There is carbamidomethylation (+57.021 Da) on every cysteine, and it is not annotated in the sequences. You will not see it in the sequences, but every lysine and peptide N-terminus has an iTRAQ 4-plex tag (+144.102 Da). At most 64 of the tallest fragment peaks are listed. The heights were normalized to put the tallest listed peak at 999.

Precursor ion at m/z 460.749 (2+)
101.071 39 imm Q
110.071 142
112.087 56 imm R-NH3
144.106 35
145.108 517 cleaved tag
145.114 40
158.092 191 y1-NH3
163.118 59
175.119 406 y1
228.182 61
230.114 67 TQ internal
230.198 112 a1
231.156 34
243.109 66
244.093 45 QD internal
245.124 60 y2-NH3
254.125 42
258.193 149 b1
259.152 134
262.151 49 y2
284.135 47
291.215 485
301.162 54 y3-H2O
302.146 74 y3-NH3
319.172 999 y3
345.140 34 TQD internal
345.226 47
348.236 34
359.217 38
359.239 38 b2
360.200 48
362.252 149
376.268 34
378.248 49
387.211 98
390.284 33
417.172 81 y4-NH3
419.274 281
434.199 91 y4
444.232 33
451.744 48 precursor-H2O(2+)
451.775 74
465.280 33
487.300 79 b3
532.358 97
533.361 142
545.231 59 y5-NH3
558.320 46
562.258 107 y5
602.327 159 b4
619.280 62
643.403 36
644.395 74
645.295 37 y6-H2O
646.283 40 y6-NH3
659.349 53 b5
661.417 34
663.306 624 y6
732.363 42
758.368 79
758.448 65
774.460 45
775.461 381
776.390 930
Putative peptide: LTQDGSR 99%
Molecular formula: C34[13C]3H65N12[15N]O14 | Monoisotopic mass: 919.4845 Da | Explained intensity: 51% | Taxon: Mus musculus | Neutral mass: 919.483 Da | Residues the ladder does not order: none

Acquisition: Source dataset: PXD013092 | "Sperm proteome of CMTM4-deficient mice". Sample species: Mus musculus. Conditions of this sample: material: sperm; itraq mix: Cmtm4 knockout and wild type. The digestion used trypsin. Source instrument: Q Exactive.